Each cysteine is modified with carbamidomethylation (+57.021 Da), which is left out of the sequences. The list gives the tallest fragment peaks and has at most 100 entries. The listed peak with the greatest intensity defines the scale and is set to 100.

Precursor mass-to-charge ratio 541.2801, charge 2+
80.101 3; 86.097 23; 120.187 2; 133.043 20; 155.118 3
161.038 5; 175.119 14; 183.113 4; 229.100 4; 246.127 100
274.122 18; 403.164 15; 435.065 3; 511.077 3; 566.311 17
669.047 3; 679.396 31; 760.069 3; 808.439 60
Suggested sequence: CLEIFMLR
Certainty: 99%
Other contenders: nothing close
Modified residues: only the fixed ones; Mass error: -0.3 ppm; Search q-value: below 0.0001; Protein: Putative nickel-responsive regulator 1 (NVIE_020990, A0A060HMH9); Residues: 95-102; Taxon: Nitrososphaera viennensis; Residues whose order the peaks leave open: C1-L2, F5-L7
Labelled peaks:
175.119: y(1)
566.311: y(4)
679.396: y(5)
808.439: y(6)
274.122: b(2)
403.164: b(3)
133.043: a(1)
246.127: a(2)
86.097: imm L/I

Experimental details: This sample is of Nitrososphaera viennensis EN76 origin. Sample conditions: strain: EN76; material: cells; treatment: copper limitation (TETA chelator); time: 13 days; extract: TRIzol protein extract. Enzyme used for proteolysis: trypsin. Measured on Q Exactive Plus. Note that fragments of known charge are reported as if singly charged.